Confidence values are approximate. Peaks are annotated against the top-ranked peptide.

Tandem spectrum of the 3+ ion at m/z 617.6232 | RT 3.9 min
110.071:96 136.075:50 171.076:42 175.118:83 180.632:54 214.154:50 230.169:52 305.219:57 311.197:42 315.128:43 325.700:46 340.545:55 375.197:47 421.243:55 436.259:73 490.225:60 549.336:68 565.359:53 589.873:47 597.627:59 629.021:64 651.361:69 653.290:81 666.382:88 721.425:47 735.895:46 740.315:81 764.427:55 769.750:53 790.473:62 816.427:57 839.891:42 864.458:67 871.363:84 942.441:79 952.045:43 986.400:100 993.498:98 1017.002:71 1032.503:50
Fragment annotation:
| m/z | ion |
|---|---|
| 136.075 | immonium Y |
| 175.118 | y(1) |
| 315.128 | internal-AQD |
| 375.197 | y(3) |
| 436.259 | b(1) |
| 490.225 | y(4) |
| 549.336 | b(2) |
| 653.290 | y(5) |
| 721.425 | b(4) |
| 740.315 | y(6) |
Proposed peptides: {"(+304.21)-MLTAQDM(+15.99)SYDEAR": "70%", "(+304.21)-M(+15.99)LTAQDMSYDEAR": "30%"}
Same sequence; the site is what is uncertain.
Protein match: Spectrin beta chain, non-erythrocytic 1 (SPTBN1, Q01082) | Position in protein: 1295-1307 | Taxon: Homo sapiens

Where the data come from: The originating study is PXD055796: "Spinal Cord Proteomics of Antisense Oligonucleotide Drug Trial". Species: Homo sapiens. Conditions of this sample: run type: fraction series; material: spinal cord tissue; extract: high-pH reversed-phase peptide fraction; fraction: 58. Peptides were produced with trypsin as the protease. Data were collected with HCD fragmentation on Orbitrap Astral.